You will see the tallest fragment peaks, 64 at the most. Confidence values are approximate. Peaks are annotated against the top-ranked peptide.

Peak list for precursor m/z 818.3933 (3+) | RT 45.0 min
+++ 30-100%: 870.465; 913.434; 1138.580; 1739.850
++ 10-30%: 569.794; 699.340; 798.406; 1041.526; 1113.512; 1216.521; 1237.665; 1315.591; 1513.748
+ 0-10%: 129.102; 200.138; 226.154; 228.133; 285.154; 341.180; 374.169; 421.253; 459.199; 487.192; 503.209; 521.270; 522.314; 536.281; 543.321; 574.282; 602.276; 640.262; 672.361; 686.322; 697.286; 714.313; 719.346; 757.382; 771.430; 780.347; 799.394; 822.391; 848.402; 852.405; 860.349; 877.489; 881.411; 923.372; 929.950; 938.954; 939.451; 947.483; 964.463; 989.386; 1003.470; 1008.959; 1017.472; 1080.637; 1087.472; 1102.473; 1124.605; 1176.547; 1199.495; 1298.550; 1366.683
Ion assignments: a2 = 200.138; PK internal = 226.154; b2 = 228.133; b3 = 285.154; PKD internal = 341.180; PEF internal = 374.169; y3 = 421.253; GYEH internal = 487.192; PEFE internal = 503.209; y8^2 = 521.270; y4 = 536.281; y9^2 = 569.794; PEFEV internal = 602.276; a6 = 686.322; b6-17 = 697.286; y5 = 699.340; b6 = 714.313; y12^2 = 757.382; y6 = 798.406; y7 = 913.434; b8-17 = 923.372; y15-18^2 = 929.950; y15^2 = 938.954; y15^2 iso1 = 939.451; y16^2 = 1003.470; y8 = 1041.526; b9 = 1087.472; y18^2 = 1113.512; y9 = 1138.580; b10-17 = 1199.495; b10 = 1216.521; y10 = 1237.665; b11-17 = 1298.550; b11 = 1315.591; y11 = 1366.683; y12 = 1513.748; y14 = 1739.850
Possible peptides:
1. NLGYEHPEFEVPKDVYDVFR, probability 0.99
PTMs: none
Molecular formula: C114H161N27O34
Calculated mass: 2452.1699 Da
Precursor mass error: -4.8 ppm
Share of listed intensity explained: 78%
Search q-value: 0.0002
Protein match: Transketolase (PPAR00522_LOCUS13317, A0A7S0V5K1)
Residues: 332-351
Observed mass: 2452.158 Da
Probably mixed in: EGVFYGQC[Carbamidomethyl]SEIC[Carbamidomethyl]GANHSFM[Oxidation]PIVVEAISPR, charge 4, m/z 818.38; its peaks: y5 = 543.321; y6 = 672.361; y7 = 771.430; y10 = 1080.637

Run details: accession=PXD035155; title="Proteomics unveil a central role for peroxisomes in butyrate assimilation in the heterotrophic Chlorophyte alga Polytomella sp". Organism of origin: Polytomella sp. SAG 198.80. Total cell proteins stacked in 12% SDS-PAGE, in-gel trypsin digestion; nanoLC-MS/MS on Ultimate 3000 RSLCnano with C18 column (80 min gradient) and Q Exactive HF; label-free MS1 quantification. The sample: strain: SAG 198.80; material: cells; medium: HAP medium with acetate (1 gC/L); time: exponential growth phase. Peptides were produced with trypsin as the protease. Analysis was carried out on Q Exactive HF.